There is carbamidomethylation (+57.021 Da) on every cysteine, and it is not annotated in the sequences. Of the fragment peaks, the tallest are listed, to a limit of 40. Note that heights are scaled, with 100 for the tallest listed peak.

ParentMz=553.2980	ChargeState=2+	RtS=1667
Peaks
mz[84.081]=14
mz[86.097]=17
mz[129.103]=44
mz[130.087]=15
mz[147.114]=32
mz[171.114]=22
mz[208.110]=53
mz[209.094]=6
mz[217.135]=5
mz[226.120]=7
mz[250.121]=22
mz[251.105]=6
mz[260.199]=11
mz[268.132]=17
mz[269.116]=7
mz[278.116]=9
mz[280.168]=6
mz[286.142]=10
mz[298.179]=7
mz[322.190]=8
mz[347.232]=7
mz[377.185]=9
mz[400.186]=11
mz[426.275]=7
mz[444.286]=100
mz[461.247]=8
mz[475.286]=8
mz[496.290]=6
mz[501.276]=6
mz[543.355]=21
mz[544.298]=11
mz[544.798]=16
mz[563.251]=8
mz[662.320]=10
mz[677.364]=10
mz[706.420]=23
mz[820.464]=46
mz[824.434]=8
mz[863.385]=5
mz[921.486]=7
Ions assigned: 444.286 is y4; 820.464 is y7; 129.103 is y1-H2O; 147.114 is y1; 706.420 is y6; 250.121 is int NY-CO; 543.355 is y5; 268.132 is b2-H2O; 86.097 is L/I immonium; 130.087 is y1-NH3; 84.081 is K-NH3 immonium; 400.186 is b3; 260.199 is y2; 544.298 is prec-H2O++; 662.320 is b5; 286.142 is b2; 377.185 is int NYV; 278.116 is int NY; 563.251 is b4; 298.179 is int PSI; 426.275 is y4-H2O; 347.232 is y3; 269.116 is b2-NH3; 280.168 is int PSI-H2O
Match: (+27.99)-EKNYVPSIK
How sure: moderate, 65%
Not ruled out: EK(+27.99)NYVPSIK - very weak, 25%
The peaks do not settle the modification site.
Observed mass: 1104.581 Da

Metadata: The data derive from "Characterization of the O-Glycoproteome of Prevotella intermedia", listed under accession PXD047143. The biological material was derived from Prevotella intermedia ATCC 25611 = DSM 20706. Conditions of this sample: strain: ATCC 25611. Digestion: trypsin. Source instrument: Orbitrap Fusion Lumos.